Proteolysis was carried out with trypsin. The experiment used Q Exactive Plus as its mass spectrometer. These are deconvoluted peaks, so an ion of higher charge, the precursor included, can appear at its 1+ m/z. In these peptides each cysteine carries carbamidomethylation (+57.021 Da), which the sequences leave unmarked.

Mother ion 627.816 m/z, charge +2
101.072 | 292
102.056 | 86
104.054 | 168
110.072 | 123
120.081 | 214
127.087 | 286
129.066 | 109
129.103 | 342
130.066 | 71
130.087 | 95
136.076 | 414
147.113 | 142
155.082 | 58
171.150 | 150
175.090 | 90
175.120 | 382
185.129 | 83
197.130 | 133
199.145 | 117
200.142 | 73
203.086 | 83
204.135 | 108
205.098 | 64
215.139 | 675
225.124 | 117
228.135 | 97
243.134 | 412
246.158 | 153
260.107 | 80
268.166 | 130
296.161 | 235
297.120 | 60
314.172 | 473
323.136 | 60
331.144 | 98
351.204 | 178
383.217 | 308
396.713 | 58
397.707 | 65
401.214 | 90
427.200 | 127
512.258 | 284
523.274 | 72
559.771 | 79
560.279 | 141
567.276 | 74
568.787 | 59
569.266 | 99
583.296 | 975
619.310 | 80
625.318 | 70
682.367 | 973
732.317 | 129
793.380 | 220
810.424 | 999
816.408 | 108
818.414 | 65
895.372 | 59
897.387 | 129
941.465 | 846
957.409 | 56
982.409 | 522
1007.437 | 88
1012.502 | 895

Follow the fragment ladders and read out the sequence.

Given a precursor m/z of 627.816 and a charge of 2+, the neutral mass equals 1253.617 Da.

Take water plus a proton (19.018) as the start and read the y series from the C-terminus:
y1 175.120: +156.102 = R
y2 246.158: +71.038 = A
y3 383.217: +137.059 = H
y4 512.258: +129.041 = E
y5 583.296: +71.038 = A
y6 682.367: +99.071 = V
y7 810.424: +128.057 = Q
y8 941.465: +131.041 = M
y9 1012.502: +71.037 = A
MH+ exceeds the last y ion by 242.12, corresponding to a gap that may be E + L/I, or K + N (this step gives no order)

Stepping through the b ions from the N-terminus, beginning from a proton (1.007):
b2 243.134: +242.127 = a gap that may be E + L/I, or K + N (this step gives no order)
b3 314.172: +71.038 = A

These steps get as far as <242.127>AMQVAEHAR, leaving the gaps open.

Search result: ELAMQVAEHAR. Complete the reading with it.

EL weighs 242.127, for the gap of 242.127.
The whole peptide comes to 1253.619 Da, against 1253.617 measured.

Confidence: very high, 99%
Fragment ions: 175.120 = y1 | 246.158 = y2 | 383.217 = y3 | 512.258 = y4 | 583.296 = y5 | 682.367 = y6 | 810.424 = y7 | 941.465 = y8 | 1012.502 = y9 | 243.134 = b2 | 314.172 = b3 | 396.713 = y7-H2O++ | 225.124 = b2-H2O | 296.161 = b3-H2O | 427.200 = b4-H2O | 102.056 = a1 | 215.139 = a2 | 619.310 = precursor-NH3++ | 175.090 = int. AM-CO | 185.129 = int. LA | 200.142 = int. QV-CO | 203.086 = int. AM | 228.135 = int. QV | 260.107 = int. MQ | 331.144 = int. AMQ | 101.072 = immonium Q | 104.054 = immonium M | 110.072 = immonium H